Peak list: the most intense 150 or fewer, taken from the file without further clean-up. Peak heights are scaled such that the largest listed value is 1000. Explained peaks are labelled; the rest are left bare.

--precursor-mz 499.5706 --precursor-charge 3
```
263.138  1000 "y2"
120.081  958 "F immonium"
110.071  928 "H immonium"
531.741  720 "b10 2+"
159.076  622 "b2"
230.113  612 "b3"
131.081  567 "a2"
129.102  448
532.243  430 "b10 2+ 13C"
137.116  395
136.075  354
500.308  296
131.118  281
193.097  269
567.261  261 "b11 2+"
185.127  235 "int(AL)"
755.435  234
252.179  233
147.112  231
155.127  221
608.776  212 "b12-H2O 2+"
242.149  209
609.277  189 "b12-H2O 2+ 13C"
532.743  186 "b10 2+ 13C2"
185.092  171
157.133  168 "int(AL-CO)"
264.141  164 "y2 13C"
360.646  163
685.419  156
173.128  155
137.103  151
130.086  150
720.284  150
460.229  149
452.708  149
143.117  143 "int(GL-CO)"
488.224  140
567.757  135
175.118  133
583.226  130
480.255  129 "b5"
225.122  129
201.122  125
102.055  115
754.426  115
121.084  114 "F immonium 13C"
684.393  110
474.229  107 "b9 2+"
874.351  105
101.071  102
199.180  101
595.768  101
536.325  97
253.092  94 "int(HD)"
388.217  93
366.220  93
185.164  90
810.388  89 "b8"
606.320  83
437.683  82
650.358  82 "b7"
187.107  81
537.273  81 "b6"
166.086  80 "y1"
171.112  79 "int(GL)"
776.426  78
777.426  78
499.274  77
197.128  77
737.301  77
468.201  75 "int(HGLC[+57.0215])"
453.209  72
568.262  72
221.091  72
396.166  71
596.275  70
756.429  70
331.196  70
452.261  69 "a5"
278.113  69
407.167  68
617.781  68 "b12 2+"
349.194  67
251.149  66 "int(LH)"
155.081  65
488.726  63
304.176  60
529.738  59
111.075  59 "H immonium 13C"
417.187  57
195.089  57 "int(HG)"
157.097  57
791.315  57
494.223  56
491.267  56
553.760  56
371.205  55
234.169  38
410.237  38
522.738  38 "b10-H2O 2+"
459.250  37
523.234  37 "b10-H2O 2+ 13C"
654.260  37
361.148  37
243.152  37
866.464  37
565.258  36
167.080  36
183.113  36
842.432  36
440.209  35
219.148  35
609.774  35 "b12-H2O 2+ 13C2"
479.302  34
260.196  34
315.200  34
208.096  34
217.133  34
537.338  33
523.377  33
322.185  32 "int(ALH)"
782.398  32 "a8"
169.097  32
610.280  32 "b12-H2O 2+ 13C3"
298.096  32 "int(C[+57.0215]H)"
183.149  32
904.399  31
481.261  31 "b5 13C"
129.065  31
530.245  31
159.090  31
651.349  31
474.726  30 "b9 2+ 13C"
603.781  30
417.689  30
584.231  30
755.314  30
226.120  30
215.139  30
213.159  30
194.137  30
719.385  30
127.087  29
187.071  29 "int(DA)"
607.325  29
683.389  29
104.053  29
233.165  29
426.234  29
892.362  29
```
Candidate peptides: {"SAALHGLC[+57.0215]HDATPF": 0.99}
Molecular formula: C65H97N19O20S
Matched intensity: 48%
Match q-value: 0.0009
Source protein: DNA-directed RNA polymerase I subunit RPA2 (POLR1B, Q9H9Y6)
Location: 937-950
Neutral mass: 1495.690 Da
Specificity: one end was not made by the enzyme
Residues the ladder does not order: S1-A2, L4-H5

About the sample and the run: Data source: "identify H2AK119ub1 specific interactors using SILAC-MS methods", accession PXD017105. Sample: Homo sapiens. Sample conditions: strain: HEK293T; material: nuclear extract pull-down; extract: mononucleosome pull-down, in-gel digest; bait: H2AK119ub1 mononucleosome and unmodified H2A mononucleosome mixed. Protein cleavage by trypsin. Which instrument and fragmentation? Q Exactive and HCD.